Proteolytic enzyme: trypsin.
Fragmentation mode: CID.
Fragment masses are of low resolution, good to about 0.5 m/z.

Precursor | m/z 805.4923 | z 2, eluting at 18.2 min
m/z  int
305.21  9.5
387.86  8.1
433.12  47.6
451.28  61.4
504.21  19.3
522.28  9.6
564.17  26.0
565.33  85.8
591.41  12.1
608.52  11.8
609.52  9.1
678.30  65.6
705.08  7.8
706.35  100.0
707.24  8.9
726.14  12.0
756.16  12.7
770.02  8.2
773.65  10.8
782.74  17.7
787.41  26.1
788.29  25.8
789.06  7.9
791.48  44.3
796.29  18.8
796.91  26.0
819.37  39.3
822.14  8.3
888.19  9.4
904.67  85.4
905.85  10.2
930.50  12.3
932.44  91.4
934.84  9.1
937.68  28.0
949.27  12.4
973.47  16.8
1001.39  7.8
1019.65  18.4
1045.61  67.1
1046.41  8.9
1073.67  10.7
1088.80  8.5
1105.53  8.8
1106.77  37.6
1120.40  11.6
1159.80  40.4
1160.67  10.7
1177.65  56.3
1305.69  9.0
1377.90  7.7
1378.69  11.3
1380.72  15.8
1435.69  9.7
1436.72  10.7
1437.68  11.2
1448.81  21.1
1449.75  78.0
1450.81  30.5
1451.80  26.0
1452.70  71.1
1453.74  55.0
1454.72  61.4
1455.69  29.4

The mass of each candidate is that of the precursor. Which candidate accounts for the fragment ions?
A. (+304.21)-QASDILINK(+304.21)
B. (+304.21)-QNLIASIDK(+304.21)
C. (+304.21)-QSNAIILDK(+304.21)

A. How many b and y ions match? 16 for A, 5 for B and 6 for C.

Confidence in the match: almost certain, 99%
Peak identities: {"b4": 706.35, "b6": 932.44, "y2": 565.33, "y5": 904.67, "b7": 1045.61, "y3": 678.30, "y1": 451.28, "y8": 1177.65, "b1": 433.12, "y4": 791.48, "b5": 819.37, "y7": 1106.77, "b2": 504.21, "prec-H2O++": 796.29, "y6": 1019.65, "b3": 591.41, "y5 isotope": 905.85, "b4 isotope": 707.24}